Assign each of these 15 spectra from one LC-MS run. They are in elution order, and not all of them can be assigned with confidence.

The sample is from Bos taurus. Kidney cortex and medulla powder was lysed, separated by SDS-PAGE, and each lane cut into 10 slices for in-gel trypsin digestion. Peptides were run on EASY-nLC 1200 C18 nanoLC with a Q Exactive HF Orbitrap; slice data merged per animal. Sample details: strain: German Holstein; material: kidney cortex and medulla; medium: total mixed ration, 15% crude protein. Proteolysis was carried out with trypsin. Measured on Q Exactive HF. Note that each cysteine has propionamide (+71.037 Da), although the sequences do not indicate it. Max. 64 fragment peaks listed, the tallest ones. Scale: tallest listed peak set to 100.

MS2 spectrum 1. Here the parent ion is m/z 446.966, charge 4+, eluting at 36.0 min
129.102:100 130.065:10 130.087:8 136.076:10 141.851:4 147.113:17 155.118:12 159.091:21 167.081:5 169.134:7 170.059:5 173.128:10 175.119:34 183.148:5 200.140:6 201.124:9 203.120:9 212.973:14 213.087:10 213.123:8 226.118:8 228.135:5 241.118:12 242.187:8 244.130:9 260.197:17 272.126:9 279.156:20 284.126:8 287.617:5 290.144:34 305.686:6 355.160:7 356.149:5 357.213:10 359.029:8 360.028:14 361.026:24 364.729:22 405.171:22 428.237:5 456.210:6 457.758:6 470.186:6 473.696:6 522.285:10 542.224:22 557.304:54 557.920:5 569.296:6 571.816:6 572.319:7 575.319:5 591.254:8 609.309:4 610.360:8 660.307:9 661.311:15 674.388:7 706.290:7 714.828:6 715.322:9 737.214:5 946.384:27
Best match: IKDPDAAKPE(+14.02)DWDDR (0.85)
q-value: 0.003
Annotated peaks: Imm-W at 159.09, y1 at 175.12, b2 at 242.19, PDA internal at 284.13, y4-NH3 2+ at 287.62, y2 at 290.14, PDAA internal at 355.16, b3 at 357.21, y3 at 405.17, KDPD internal at 456.21, y7 2+ at 473.70, PE(+14.02)DW internal at 542.22, y14 3+ at 557.92, b5 at 569.30, y4 at 591.25, y5 at 706.29, y12 2+ at 714.83, y7 at 946.38

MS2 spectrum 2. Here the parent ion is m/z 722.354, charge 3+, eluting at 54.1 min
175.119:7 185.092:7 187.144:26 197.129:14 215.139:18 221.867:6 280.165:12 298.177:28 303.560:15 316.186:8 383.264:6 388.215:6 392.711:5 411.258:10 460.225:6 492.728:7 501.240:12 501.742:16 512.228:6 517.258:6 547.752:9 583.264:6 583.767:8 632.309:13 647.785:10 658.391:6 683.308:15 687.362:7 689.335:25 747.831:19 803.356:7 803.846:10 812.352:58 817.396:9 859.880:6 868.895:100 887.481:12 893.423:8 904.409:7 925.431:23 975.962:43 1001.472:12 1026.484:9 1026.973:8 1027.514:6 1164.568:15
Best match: not identified

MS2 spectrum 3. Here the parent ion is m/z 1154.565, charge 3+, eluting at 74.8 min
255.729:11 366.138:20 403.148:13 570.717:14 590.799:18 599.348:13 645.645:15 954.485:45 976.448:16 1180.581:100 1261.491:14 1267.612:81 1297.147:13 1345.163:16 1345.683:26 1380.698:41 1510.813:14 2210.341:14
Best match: ISAEDADAPSSPNSHVVYQLLSPEPEEPAE(+14.02)LR (0.35)
Annotated peaks: y10 2+ at 590.80, y5 at 599.35, y8 at 954.49, y10 at 1180.58, y11 at 1267.61, y24 2+ at 1345.16, y12 at 1380.70

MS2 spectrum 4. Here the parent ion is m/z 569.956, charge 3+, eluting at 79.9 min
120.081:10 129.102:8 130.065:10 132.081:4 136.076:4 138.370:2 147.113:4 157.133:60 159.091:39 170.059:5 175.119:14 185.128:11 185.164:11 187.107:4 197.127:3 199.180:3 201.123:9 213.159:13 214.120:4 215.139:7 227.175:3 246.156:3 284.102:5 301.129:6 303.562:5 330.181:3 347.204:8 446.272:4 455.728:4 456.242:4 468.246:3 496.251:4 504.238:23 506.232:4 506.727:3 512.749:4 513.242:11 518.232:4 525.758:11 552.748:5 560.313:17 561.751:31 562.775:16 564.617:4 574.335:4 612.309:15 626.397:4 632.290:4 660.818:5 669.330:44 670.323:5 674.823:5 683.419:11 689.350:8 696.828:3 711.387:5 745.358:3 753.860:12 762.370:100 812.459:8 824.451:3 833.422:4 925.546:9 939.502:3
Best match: no peptide assigned

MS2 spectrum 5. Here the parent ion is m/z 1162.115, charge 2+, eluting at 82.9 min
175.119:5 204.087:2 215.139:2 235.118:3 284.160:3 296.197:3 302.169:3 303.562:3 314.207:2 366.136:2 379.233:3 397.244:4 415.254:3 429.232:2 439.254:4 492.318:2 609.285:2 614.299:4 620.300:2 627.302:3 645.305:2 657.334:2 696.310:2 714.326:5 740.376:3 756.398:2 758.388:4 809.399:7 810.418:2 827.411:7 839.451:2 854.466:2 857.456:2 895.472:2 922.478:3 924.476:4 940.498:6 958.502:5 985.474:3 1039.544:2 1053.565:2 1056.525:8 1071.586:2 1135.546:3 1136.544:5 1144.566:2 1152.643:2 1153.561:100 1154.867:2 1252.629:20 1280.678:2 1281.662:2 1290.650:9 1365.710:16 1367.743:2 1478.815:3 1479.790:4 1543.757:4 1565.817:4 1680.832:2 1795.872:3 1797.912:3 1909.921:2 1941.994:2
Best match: LSLTLDDSLLVPAGTLYGW(+3.99)ER (0.85)
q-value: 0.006
Annotated peaks: y1 at 175.12, LT internal at 215.14, SLT-H2O internal at 284.16, b3-H2O at 296.20, SLT internal at 302.17, b3 at 314.21, b4-H2O at 397.24, b4 at 415.25, DSLL internal at 429.23, y5-H2O at 696.31, y5 at 714.33, b7-H2O at 740.38, b7 at 758.39, y6-H2O at 809.40, y6 at 827.41, b9-H2O at 940.50, b9 at 958.50, y8 at 985.47, b10-H2O at 1053.57, y9 at 1056.53, b10 at 1071.59, y10-H2O at 1135.55, y10-NH3 at 1136.54, b11-H2O at 1152.64, y10 at 1153.56, y11 at 1252.63, y12 at 1365.71, y13 at 1478.82, y14 at 1565.82, y15 at 1680.83, y16 at 1795.87

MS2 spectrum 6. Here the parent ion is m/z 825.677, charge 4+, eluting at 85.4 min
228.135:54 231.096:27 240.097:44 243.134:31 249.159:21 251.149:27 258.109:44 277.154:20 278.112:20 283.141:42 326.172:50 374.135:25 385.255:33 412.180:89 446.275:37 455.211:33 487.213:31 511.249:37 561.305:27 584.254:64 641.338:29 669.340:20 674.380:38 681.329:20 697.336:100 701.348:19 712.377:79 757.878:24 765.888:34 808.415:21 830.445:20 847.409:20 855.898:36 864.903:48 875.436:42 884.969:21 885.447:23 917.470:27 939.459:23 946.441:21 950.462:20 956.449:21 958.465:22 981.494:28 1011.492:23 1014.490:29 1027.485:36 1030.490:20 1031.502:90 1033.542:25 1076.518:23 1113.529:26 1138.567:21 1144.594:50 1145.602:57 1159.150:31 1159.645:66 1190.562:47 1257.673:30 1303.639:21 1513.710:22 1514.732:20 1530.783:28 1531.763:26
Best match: HLLNYAYNSNINIPNAEVLLNNEIDWLK via the M+2 peak (0.60); or HLLNYAYNSNINIPN(+0.98)AEVLLNNEIDWLK via the M+1 peak (0.35)
Annotated peaks for the first candidate: b2 at 251.15, PNA internal at 283.14, PNAE internal at 412.18, y3 at 446.28, PNAEV internal at 511.25, y4 at 561.31, b5 at 641.34, y5 at 674.38, b6 at 712.38, b13 2+ at 765.89, b7 at 875.44, y7 at 917.47, y8-NH3 at 1014.49, y8 at 1031.50, b9 at 1076.52, y9 at 1144.59, y9 isotope at 1145.60, b10 at 1190.56, y10 at 1257.67, b11 at 1303.64, b13 at 1530.78

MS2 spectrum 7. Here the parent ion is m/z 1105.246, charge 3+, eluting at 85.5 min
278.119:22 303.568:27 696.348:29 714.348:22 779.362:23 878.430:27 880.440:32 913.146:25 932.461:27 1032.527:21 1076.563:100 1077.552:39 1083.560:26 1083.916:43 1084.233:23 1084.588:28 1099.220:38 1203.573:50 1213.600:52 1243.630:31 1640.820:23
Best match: AFLTGSHISLADLVAITELM(+15.99)HPVGAGCQVFK via the M+1 peak (0.55)
Annotated peaks: b7-H2O at 696.35, b7 at 714.35, y8 at 880.44, y10 at 1076.56, precursor-CH4SO 3+ at 1083.56, precursor-NH3 3+ at 1099.22, b12 at 1213.60, y23 2+ at 1243.63

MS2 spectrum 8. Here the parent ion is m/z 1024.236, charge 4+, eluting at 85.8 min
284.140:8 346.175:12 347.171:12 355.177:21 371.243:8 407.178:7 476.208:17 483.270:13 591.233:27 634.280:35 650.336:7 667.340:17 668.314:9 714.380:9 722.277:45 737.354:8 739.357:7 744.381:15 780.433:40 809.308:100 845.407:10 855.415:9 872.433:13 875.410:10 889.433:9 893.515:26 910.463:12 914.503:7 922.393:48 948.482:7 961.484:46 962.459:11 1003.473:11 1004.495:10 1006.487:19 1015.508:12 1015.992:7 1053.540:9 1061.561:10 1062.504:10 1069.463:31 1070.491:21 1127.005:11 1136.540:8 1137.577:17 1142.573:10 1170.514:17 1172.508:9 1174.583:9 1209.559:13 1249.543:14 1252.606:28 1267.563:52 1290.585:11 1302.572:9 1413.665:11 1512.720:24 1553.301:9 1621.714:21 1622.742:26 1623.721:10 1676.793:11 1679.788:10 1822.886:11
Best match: KYDFLIIEDDPYYFMQFN(+0.98)KPWAPTFLSMDEDGR via the M+1 peak (0.55); or KYDFLIIEDDPYYFMQFNKPWAPTFLSMDEDGR via the M+2 peak (0.20); or KYDFLIIEDDPYYFMQ(+0.98)FNKPWAPTFLSMDEDGR via the M+1 peak (0.15)
Annotated peaks for the first candidate: PW internal at 284.14, PTF internal at 346.18, y3 at 347.17, PWA internal at 355.18, y4 at 476.21, KPWA internal at 483.27, y5 at 591.23, y11 2+ at 634.28, b5 at 667.34, y6 at 722.28, b6 at 780.43, y7 at 809.31, y15 2+ at 875.41, b7 at 893.52, y8 at 922.39, y9 at 1069.46, y18 2+ at 1070.49, y19-H2O 2+ at 1127.01, b9 at 1137.58, y10 at 1170.51, b18 2+ at 1172.51, y20 2+ at 1209.56, y11-H2O at 1249.54, b10 at 1252.61, y11 at 1267.56, b22 2+ at 1413.67, b12 at 1512.72, y14 at 1621.71, b14 at 1822.89

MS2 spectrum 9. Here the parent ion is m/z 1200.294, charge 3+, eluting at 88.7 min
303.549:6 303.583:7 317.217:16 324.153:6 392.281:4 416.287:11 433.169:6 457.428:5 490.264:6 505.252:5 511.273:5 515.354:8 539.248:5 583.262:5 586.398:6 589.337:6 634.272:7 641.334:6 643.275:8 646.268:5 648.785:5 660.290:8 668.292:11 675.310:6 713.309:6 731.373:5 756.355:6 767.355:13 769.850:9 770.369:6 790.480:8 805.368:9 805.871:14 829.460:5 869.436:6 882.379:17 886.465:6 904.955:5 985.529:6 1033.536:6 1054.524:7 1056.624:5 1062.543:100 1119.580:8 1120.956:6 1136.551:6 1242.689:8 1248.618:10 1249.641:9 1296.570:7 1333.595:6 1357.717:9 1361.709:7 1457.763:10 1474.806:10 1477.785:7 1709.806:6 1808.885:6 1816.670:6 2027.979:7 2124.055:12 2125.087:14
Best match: FASAIVGPYDNIILPPESQEVDWEVELAVVIGK via the M+1 peak (0.90)
Annotated peaks: y3 at 317.22, PPE internal at 324.15, y4 at 416.29, GPYD internal at 433.17, b5 at 490.26, y5 at 515.35, PPESQ internal at 539.25, y6 at 586.40, b6 at 589.34, y10 at 1056.62, y19 2+ at 1062.54, y11 at 1242.69, b12 at 1248.62, y12 at 1357.72, b13 at 1361.71, b14-NH3 at 1457.76, b14 at 1474.81, y19 at 2124.06

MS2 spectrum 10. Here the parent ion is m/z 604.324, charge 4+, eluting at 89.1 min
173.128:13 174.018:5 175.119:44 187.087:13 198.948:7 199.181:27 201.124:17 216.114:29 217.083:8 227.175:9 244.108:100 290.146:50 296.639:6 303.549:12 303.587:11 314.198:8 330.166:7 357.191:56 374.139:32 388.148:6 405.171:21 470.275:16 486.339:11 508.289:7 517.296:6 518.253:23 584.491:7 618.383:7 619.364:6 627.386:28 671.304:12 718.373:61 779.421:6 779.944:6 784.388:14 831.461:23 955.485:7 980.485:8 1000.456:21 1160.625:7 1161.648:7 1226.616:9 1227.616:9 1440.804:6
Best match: GWILPEM(+15.99)PSLITDILLSLDDR via the M+1 peak (0.95)
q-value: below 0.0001
Annotated peaks: SL-CO internal at 173.13, y1 at 175.12, IL-CO internal at 199.18, SL internal at 201.12, a2 at 216.11, TD internal at 217.08, IL internal at 227.18, b2 at 244.11, y2 at 290.15, ITD internal at 330.17, b3 at 357.19, PEM(+15.99) internal at 374.14, y3-NH3 at 388.15, y3 at 405.17, b4 at 470.28, y4 at 518.25, PEM(+15.99)PSL internal at 671.30, y6 at 718.37, y7 at 831.46, y10 at 1160.63

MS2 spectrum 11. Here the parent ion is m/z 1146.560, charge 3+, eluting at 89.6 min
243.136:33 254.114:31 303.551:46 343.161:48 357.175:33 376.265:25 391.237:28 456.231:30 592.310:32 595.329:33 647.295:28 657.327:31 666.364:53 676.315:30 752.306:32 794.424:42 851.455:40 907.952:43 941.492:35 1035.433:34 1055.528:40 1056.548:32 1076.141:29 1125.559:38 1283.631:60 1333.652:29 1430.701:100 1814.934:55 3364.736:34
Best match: LENIWDEMPLYFAPSSLFDLNFQAGFLMK via the M+1 peak (0.90)
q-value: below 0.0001
Annotated peaks: b2 at 243.14, DLN internal at 343.16, b3 at 357.18, y3 at 391.24, PLYFA internal at 592.31, y5 at 595.33, y6 at 666.36, y7 at 794.42, y16 2+ at 907.95, y8 at 941.49, y9 at 1055.53, y11 at 1283.63, y23 2+ at 1333.65, y12 at 1430.70, y16 at 1814.93

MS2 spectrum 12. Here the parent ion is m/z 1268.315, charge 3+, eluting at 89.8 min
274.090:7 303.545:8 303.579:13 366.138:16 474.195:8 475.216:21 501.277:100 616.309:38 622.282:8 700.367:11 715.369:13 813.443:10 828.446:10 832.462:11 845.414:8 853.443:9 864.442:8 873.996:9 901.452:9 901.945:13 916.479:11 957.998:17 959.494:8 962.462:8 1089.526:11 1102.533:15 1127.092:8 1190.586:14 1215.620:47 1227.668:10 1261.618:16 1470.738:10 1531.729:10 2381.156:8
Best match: SFFQAAAEHLLPTGAM(+15.99)LLLLEAQAATCSLVDPATGR via the M+2 peak (0.85)
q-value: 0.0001
Annotated peaks: y5 at 501.28, y6 at 616.31, y7 at 715.37, y8 at 828.45, b17 2+ at 901.45, b18 2+ at 958.00, y10 at 1089.53, b10 at 1102.53, b21-NH3 2+ at 1127.09, y11 at 1190.59, b11 at 1215.62, y12 at 1261.62, b14 at 1470.74, y15 at 1531.73

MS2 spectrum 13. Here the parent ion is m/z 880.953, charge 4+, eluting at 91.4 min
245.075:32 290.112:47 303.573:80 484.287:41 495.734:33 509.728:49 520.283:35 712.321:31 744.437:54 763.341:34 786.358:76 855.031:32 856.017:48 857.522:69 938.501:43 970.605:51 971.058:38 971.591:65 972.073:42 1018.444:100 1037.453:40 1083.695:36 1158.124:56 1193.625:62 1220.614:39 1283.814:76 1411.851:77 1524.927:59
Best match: SPSQDTLGYSVADEETEWLQSLLLLLFHSLK via the M+1 peak (0.90)
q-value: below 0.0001
Annotated peaks: DE internal at 245.08, y4 at 484.29, b7-NH3 at 712.32, y6 at 744.44, b8 at 786.36, y14 2+ at 856.02, y7 at 857.52, y8 at 970.61, y16 2+ at 971.06, b10-H2O at 1018.44, y9 at 1083.70, y11 at 1283.81, y12 at 1411.85, y13 at 1524.93

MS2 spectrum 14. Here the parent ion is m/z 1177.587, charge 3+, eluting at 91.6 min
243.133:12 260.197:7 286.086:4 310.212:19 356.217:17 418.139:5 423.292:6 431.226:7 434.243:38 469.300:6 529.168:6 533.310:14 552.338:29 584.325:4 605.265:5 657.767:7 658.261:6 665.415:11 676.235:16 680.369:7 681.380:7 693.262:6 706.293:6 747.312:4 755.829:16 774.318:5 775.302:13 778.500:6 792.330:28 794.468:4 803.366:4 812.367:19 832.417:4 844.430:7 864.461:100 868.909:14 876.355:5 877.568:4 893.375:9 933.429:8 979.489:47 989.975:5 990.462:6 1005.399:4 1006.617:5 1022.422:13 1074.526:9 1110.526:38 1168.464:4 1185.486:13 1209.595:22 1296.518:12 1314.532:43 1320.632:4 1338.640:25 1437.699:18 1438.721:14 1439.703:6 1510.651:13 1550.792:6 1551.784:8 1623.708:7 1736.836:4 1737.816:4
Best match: QCDQFVTEYEPVLIEILVEVMDPSFVCLK via the M+2 peak (0.99)
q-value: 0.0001
Annotated peaks: IE internal at 243.13, y2 at 260.20, b2-NH3 at 286.09, PVL internal at 310.21, LIE internal at 356.22, b3 at 418.14, PVLI internal at 423.29, PSFV internal at 431.23, y3 at 434.24, LIEI internal at 469.30, b4-NH3 at 529.17, y4 at 533.31, PVLIE internal at 552.34, b5-NH3 at 676.24, y5 at 680.37, b5 at 693.26, b6-H2O at 774.32, b6-NH3 at 775.30, b6 at 792.33, y7 at 864.46, b7-NH3 at 876.36, b7 at 893.38, y8 at 979.49, b8-NH3 at 1005.40, b8 at 1022.42, y9 at 1110.53, b9-NH3 at 1168.46, b9 at 1185.49, y10 at 1209.60, b10-H2O at 1296.52, b10 at 1314.53, y11-H2O at 1320.63, y11 at 1338.64, y12 at 1437.70, b12 at 1510.65, y13 at 1550.79, y13 isotope at 1551.78, b14 at 1736.84

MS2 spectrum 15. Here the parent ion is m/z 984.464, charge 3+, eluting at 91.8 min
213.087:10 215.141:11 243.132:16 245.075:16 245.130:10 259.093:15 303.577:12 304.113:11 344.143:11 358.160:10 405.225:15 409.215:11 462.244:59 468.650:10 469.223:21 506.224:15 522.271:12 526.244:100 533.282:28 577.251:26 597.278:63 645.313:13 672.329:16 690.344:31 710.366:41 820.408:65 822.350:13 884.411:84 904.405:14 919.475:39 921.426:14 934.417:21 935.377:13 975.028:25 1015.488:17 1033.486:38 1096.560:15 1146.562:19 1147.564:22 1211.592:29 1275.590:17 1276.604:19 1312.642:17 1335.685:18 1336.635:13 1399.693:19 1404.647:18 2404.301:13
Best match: AAFDTAIDEVLEEFSTDIVCLAGFM(+15.99)R via the M+1 peak (0.99)
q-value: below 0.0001
Annotated peaks: LE-CO internal at 215.14, LE internal at 243.13, DE internal at 245.08, EE internal at 259.09, STD internal at 304.11, DEV internal at 344.14, IDE internal at 358.16, y3-CH4SO at 405.23, y4-CH4SO at 462.24, y3 at 469.22, b5 at 506.22, y4 at 526.24, y5-CH4SO at 533.28, b6 at 577.25, y5 at 597.28, b7-H2O at 672.33, b7 at 690.34, y6 at 710.37, y7-CH4SO at 820.41, y7 at 884.41, y8-CH4SO at 919.48, b9 at 934.42, b10-H2O at 1015.49, b10 at 1033.49, y9 at 1096.56, b11 at 1146.56, b11 isotope at 1147.56, y10 at 1211.59, b12 at 1275.59, b12 isotope at 1276.60, y11 at 1312.64, y12 at 1399.69, b13 at 1404.65